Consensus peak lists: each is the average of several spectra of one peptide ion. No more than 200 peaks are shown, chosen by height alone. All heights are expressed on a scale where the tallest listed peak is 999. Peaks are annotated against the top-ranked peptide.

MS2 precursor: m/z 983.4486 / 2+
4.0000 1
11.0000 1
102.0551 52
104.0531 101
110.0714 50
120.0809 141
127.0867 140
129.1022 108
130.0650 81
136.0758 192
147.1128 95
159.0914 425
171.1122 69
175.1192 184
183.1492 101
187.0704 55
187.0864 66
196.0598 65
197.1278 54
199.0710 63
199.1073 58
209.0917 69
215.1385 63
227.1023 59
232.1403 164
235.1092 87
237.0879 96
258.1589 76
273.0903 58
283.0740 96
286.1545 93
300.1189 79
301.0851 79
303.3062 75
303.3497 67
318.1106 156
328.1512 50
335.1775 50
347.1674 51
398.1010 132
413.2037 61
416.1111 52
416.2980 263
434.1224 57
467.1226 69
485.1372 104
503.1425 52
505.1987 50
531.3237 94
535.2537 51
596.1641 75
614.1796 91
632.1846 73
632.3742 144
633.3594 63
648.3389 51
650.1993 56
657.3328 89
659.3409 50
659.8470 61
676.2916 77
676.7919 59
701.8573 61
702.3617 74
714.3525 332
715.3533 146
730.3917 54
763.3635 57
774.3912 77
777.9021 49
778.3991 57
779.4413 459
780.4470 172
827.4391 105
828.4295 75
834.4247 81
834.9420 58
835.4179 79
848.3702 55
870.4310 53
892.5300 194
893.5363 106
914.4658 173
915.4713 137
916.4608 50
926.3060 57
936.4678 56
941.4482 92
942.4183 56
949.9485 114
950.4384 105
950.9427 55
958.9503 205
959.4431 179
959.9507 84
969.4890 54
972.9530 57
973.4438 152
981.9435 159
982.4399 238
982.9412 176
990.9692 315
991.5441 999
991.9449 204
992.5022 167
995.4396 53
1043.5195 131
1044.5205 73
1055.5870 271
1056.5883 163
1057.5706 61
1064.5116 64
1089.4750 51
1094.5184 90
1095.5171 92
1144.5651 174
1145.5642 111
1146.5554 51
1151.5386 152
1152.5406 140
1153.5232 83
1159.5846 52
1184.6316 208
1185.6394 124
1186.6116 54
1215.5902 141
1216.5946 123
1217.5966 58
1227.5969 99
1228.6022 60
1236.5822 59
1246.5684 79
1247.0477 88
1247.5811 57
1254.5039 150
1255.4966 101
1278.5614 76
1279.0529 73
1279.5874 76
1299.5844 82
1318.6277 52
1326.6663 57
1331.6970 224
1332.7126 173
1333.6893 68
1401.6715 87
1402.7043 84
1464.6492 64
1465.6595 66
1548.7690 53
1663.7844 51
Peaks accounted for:
m/z 147.11: y1 +K
m/z 416.30: y3 +LR
m/z 531.32: y4 +D
m/z 632.37: y5 +T
m/z 779.44: y6 +F
m/z 892.53: y7 +L
m/z 1055.59: y8 +Y
m/z 1184.63: y9 +E
m/z 1331.70: y10 +F
m/z 774.39: y12(2+) +SE
m/z 129.10: y1-18
m/z 102.06: a1
m/z 104.05: imm(M)
m/z 120.08: imm(F)
m/z 136.08: imm(Y)
m/z 780.45: y6 M+1
m/z 893.54: y7 M+1
m/z 1056.59: y8 M+1
m/z 1185.64: y9 M+1
m/z 1332.71: y10 M+1
Matches:
1. EM[Carbamyl]DSEFEYLFTDLRK 80%
2. EM[Carbamyl]DSEFEYIFTDLRK 20%

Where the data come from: The sample under study is from Escherichia coli. Fragmentation was done with HCD.